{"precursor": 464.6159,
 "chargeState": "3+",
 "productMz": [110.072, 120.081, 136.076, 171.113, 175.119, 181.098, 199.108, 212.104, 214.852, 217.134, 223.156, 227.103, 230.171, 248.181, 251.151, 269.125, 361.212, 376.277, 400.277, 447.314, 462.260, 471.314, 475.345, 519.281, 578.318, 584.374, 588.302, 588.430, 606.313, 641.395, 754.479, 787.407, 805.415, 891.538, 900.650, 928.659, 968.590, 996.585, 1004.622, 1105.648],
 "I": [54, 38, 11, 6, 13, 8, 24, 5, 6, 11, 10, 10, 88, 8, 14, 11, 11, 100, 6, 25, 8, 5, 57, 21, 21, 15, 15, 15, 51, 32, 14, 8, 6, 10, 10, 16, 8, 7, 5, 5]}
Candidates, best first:
1. [+229.1629]-MTGSPTLVK[+229.1629] (0.99)
Elemental formula: C56[13C]8H112N12[15N]2O17S | Monoisotopic mass: 1390.8260 Da | Precursor mass error: -0.1 ppm | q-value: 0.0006 | Species: Homo sapiens | Measured neutral mass: 1390.826 Da
Annotation:
376.277	y1
230.171	intact tag
475.345	y2
606.313	b4
578.318	a4
519.281	b3
588.302	b4-H2O
588.430	y3
361.212	b1
462.260	b2

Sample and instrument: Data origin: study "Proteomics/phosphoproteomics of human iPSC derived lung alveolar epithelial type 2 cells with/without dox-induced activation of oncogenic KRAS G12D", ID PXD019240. Source organism: Homo sapiens. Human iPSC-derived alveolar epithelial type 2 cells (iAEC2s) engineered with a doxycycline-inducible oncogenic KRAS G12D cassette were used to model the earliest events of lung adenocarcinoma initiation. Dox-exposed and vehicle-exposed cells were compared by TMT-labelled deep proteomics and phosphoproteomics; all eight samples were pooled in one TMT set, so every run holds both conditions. The proteins underwent trypsin digestion. Tandem mass spectra were obtained on Q Exactive HF-X. The software merged each recognised isotope cluster into one peak at charge 1.